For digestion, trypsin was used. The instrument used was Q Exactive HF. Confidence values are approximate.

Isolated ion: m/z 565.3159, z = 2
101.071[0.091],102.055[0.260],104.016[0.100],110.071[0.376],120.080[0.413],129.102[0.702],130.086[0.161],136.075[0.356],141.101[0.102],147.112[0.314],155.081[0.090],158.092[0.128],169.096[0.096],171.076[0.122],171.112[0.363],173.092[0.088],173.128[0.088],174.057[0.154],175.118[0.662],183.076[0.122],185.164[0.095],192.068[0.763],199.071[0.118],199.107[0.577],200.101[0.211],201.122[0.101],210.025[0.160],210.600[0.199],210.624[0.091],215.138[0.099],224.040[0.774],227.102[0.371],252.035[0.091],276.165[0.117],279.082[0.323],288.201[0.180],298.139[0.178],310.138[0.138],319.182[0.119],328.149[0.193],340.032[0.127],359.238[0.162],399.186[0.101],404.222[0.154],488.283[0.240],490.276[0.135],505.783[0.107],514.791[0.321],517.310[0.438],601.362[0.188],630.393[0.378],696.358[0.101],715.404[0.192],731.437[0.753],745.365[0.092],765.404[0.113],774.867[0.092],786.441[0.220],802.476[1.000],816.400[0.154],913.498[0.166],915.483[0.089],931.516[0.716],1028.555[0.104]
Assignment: TPEATLIQTR
ID confidence: 0.99
Modifications: none | Error: +3.0 ppm | Explained intensity: 47% | Measured neutral mass: 1128.617 Da | Order taken from the database: none
Marked peaks:
* 802.476 = y7
* 731.437 = y6
* 931.516 = y8
* 175.118 = y1
* 199.107 = b2
* 517.310 = y4
* 630.393 = y5
* 227.102 = int(PE)
* 171.112 = a2
* 514.791 = y9²⁺
* 102.055 = immonium E
* 328.149 = b3
* 298.139 = int(PEA)
* 913.498 = y8-H2O
* 404.222 = y3
* 310.138 = b3-H2O
* 158.092 = y1-NH3
* 276.165 = y2
* 505.783 = y9-H2O²⁺
* 399.186 = b4
* 215.138 = int(TL)
* 101.071 = immonium Q
* 155.081 = int(AT-H2O)
* 173.092 = int(AT)